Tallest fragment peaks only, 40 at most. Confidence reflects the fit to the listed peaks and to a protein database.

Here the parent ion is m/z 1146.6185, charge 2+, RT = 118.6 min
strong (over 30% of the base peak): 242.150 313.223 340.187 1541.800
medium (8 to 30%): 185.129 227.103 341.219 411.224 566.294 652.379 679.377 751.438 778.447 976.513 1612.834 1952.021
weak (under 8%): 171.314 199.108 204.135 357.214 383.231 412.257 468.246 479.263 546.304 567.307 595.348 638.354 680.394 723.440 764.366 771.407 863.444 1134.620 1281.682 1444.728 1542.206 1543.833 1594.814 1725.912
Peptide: LAGVPELAPYFNEIVISGAFGK, probability 0.99
Elemental formula: C109H166N24O30
Precursor error: +1.0 ppm
Matched intensity: 90%
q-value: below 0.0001
Taxon: Bacillus subtilis
Observed mass: 2291.222 Da
Residues whose order the peaks leave open: L1-A2, P5-E6, P9-Y10, N12-I14, G18-F20, G21-K22
Peaks accounted for:
185.129  b2
199.108  int(PE-CO)
204.135  y2
227.103  int(PE)
242.150  b3
313.223  a4
340.187  int(PEL)
341.219  b4
357.214  int(VISG)
411.224  int(PELA)
479.263  y5
566.294  y6
567.307  b6
679.377  y7
680.394  b7
723.440  a8
751.438  b8
764.366  int(PYFNEI)
771.407  y14++
778.447  y8
976.513  y18++
1134.620  y11
1281.682  y12
1541.800  y14
1594.814  y15-H2O
1612.834  y15
1725.912  y16
1952.021  y18

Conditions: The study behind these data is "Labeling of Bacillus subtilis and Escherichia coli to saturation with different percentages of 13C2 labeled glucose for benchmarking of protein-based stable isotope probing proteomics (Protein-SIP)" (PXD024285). The study's record names Escherichia coli and Bacillus subtilis subsp. subtilis 6051-HGW. Conditions of this sample: strain: ATCC 6051; material: cells; medium: Bacillus minimal medium with glucose; treatment: glucose-2-13C labeling; dose: 0% 13C2 glucose (natural abundance). Proteolysis was carried out with trypsin. The instrument was Q Exactive Plus, and the fragmentation method was HCD.